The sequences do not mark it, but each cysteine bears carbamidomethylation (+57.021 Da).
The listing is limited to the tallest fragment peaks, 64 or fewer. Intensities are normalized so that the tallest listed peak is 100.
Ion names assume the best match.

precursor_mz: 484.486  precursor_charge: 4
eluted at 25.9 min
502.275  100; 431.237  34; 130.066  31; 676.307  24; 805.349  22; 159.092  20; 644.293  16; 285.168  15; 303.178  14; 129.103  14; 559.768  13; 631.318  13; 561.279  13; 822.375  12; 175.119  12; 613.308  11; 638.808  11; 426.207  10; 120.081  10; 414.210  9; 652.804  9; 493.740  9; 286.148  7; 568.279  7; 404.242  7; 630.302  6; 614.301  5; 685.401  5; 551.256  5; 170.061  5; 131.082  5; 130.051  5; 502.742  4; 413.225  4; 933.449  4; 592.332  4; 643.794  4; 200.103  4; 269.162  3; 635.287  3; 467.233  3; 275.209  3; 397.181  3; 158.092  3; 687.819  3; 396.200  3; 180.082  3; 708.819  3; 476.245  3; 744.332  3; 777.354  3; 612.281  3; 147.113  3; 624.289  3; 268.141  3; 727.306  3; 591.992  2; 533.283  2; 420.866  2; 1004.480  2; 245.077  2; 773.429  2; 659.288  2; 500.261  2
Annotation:
mz,ion
120.081,immonium F
158.092,y1-17
159.092,immonium W
175.119,y1
200.103,int. AQ
245.077,int. ED
268.141,b2-17
285.168,b2
286.148,y2-17
303.178,y2
404.242,a3
413.225,y3-18
414.210,y3-17
431.237,y3
493.740,b8-18^2+
500.261,int. KANW
502.275,y4
502.742,b8^2+
533.283,a4
551.256,b9-17^2+
559.768,b9^2+
561.279,b4
613.308,y5-18
631.318,y5
644.293,b10-17^2+
652.804,b10^2+
676.307,b5
687.819,y11^2+
708.819,b11-17^2+
744.332,b12-17^2+
777.354,a6
805.349,b6
933.449,b7
1004.480,b8
Call: RQFEDEKANWEAQQR
Conf.: near certain, 99%
Formula: C82H123N27O28; Calculated monoisotopic mass: 1933.9031 Da; Matched intensity: 71%; From protein: Septin-7 (SEPTIN7, Q16181); Taxon: Homo sapiens; Precursor neutral mass: 1933.915 Da

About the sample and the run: Sample source (organism): Homo sapiens. Digestion protease: trypsin. Frag. method: HCD.